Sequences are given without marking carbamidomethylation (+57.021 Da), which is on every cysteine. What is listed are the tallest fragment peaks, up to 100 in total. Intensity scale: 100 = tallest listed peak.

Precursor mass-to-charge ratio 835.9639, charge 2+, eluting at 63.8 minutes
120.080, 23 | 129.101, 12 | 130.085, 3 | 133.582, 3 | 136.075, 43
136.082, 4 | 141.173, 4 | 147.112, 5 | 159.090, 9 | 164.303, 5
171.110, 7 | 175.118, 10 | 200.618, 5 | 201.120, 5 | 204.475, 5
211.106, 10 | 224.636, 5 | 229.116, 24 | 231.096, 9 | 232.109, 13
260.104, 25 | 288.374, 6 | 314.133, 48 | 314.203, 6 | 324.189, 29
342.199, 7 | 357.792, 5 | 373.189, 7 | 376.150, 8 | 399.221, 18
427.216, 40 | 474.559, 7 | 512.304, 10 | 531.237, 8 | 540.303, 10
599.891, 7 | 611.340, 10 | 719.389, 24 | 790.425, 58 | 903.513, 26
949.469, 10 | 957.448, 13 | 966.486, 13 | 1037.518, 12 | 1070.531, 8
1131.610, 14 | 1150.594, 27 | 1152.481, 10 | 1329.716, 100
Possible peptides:
1. (+27.99)-VTIPTDLIASSGDIIK: very weak, 25%
2. VT(+27.99)IPTDLIASSGDIIK: very weak, 15%
Observed mass: 1669.913 Da
Annotation, taking the likeliest candidate: 147.112: y1; 719.389: y7; 790.425: y8; 903.513: y9; 1131.610: y11; 1329.716: y13; 229.116: b2; 342.199: b3; 540.303: b5; 129.101: y1-H2O; 130.085: y1-NH3; 211.106: b2-H2O; 324.189: b3-H2O; 201.120: a2; 314.203: a3; 512.304: a5; 314.133: internal-PTD; 399.221: internal-GDII; 427.216: internal-IPTD

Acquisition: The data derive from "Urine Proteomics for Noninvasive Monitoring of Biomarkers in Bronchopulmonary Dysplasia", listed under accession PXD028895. The sample originates from Homo sapiens. Recorded for this sample: material: urine; time: within 72 hours of birth; extract: MStern Blotting tryptic digest. Peptides were generated by digestion with trypsin. Instrument and fragmentation method: Q Exactive, HCD.